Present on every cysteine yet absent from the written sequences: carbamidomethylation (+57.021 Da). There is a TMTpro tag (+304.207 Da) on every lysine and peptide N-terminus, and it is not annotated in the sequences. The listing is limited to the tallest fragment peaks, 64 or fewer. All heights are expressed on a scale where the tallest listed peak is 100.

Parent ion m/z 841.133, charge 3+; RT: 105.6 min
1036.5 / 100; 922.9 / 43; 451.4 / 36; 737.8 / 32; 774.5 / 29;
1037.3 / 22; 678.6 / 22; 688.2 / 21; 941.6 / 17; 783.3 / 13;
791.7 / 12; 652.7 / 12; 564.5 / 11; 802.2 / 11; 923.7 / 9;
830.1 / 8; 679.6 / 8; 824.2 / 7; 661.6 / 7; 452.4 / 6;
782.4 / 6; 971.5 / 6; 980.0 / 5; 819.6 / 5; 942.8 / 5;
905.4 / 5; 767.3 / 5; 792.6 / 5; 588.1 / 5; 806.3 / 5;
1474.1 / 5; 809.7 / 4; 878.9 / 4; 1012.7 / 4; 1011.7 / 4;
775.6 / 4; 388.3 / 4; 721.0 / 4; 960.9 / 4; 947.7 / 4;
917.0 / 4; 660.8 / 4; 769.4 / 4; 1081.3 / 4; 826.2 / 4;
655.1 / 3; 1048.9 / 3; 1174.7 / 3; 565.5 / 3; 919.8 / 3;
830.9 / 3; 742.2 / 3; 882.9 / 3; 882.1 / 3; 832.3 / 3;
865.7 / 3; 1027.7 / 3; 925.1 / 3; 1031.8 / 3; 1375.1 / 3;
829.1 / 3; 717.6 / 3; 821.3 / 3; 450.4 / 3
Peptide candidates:
1) TTGNVYAYEAVEQLNIK (99%)
Modifications: only the fixed ones
Formula: C101[13C]14H183N23[15N]4O35
Cleavages seen: 10 of 16
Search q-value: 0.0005
Taxon: Homo sapiens
Peak identities:
1036.5 / 100 b16++; 922.9 / 43 y13++ or b14++; 451.4 / 36 y1; 737.8 / 32 b11++; 774.5 / 29 y4-NH3;
1037.3 / 22 n/a; 678.6 / 22 y3; 688.2 / 21 b10++; 941.6 / 17 n/a; 783.3 / 13 y11-NH3++;
791.7 / 12 y4; 652.7 / 12 b9++; 564.5 / 11 y2; 802.2 / 11 b12++; 923.7 / 9 b6-NH3;
830.1 / 8 n/a; 679.6 / 8 y3 13C; 824.2 / 7 n/a; 661.6 / 7 n/a; 452.4 / 6 y1 13C;
782.4 / 6 n/a; 971.5 / 6 n/a; 980.0 / 5 n/a; 819.6 / 5 n/a; 942.8 / 5 n/a;
905.4 / 5 n/a; 767.3 / 5 n/a; 792.6 / 5 y4 13C; 588.1 / 5 b8++; 806.3 / 5 n/a;
1474.1 / 5 n/a; 809.7 / 4 n/a; 878.9 / 4 n/a; 1012.7 / 4 n/a; 1011.7 / 4 b7;
775.6 / 4 y4-NH3 13C; 388.3 / 4 n/a; 721.0 / 4 n/a; 960.9 / 4 n/a; 947.7 / 4 n/a;
917.0 / 4 n/a; 660.8 / 4 n/a; 769.4 / 4 n/a; 1081.3 / 4 n/a; 826.2 / 4 n/a;
655.1 / 3 n/a; 1048.9 / 3 y6; 1174.7 / 3 b8; 565.5 / 3 y2 13C; 919.8 / 3 y5;
830.9 / 3 n/a; 742.2 / 3 n/a; 882.9 / 3 n/a; 882.1 / 3 n/a; 832.3 / 3 n/a;
865.7 / 3 n/a; 1027.7 / 3 n/a; 925.1 / 3 n/a; 1031.8 / 3 y6-NH3; 1375.1 / 3 n/a;
829.1 / 3 n/a; 717.6 / 3 n/a; 821.3 / 3 n/a; 450.4 / 3 n/a

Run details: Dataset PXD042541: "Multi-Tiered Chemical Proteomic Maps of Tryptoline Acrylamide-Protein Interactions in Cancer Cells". The sample originates from Homo sapiens. Cleavage enzyme: trypsin. Acquired with CID fragmentation. Low-resolution MS/MS; allow 0.5 m/z on fragment masses.